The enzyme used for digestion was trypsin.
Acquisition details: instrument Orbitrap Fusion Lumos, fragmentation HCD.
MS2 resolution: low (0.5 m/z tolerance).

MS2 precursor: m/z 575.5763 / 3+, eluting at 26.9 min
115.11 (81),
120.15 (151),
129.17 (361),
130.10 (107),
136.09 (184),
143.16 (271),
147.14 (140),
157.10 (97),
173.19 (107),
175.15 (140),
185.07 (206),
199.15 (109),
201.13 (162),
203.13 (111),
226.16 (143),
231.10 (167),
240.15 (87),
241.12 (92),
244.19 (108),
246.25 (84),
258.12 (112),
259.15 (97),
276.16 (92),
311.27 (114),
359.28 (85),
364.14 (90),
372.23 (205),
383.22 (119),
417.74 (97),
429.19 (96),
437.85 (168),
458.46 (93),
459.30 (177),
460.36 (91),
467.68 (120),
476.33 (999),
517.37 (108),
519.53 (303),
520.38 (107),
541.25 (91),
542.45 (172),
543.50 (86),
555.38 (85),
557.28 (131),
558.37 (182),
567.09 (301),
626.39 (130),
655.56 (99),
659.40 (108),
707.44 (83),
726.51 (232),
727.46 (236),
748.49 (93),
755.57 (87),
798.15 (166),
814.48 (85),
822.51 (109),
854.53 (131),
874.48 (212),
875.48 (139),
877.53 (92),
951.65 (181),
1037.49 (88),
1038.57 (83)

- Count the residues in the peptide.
  14 residues in total.

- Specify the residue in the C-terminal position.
  Arginine (R)

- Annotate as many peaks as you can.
  175.15	y_1 +R
246.25	y_2 +A
383.22	y_3 +H
626.39	y_5 +NE
727.46	y_6 +T
874.48	y_7 +F
437.85	y_7 2+
1037.49	y_8 +Y
519.53	y_8 2+
231.10	b_2 +DD
157.10	y_1-H2O
203.13	a_2
120.15	immonium F
136.09	immonium Y
875.48	y_7 iso1

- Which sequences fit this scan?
    DDEEQAYFTNEHAR [99%]

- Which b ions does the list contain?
  b2.